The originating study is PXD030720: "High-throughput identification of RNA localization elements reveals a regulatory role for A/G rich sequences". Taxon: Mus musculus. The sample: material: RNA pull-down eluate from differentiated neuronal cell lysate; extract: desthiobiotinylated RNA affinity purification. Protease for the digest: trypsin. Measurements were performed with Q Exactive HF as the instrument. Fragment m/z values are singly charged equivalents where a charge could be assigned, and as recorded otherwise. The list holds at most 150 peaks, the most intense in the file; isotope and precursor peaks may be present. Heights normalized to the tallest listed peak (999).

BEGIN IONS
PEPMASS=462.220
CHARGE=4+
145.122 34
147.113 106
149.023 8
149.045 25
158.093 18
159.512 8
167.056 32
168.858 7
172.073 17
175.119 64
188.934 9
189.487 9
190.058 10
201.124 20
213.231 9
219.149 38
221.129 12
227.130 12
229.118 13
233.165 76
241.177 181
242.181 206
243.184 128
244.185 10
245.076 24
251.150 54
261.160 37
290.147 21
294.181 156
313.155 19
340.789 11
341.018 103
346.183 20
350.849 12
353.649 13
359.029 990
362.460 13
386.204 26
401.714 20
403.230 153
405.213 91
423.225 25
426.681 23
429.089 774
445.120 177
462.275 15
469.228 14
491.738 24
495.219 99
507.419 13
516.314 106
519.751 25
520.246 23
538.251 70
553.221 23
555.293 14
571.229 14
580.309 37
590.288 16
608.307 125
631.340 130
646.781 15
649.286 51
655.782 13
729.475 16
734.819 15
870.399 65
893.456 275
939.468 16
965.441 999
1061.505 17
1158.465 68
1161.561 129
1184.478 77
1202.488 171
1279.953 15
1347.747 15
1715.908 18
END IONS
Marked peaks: 147.113 = y_1, 294.181 = y_2, 423.225 = y_3, 538.251 = y_4, 553.221 = y_9^2, 1202.488 = y_10, 261.160 = b_2, 965.441 = b_9, 405.213 = y_3-H2O, 649.286 = y_5-H2O, 1184.478 = y_10-H2O, 734.819 = y_13-H2O^2, 1061.505 = b_10-NH3, 1161.561 = b_11-H2O, 233.165 = a_2
Top candidate: LFVGNLPADITEDEFK, carrying a calcium ion in place of two protons (+37.947 Da) at an undetermined site
How sure: good
From protein: Splicing factor, proline- and glutamine-rich (Sfpq, Q8VIJ6) | Location: 291-306 | Protein's organism: Mus musculus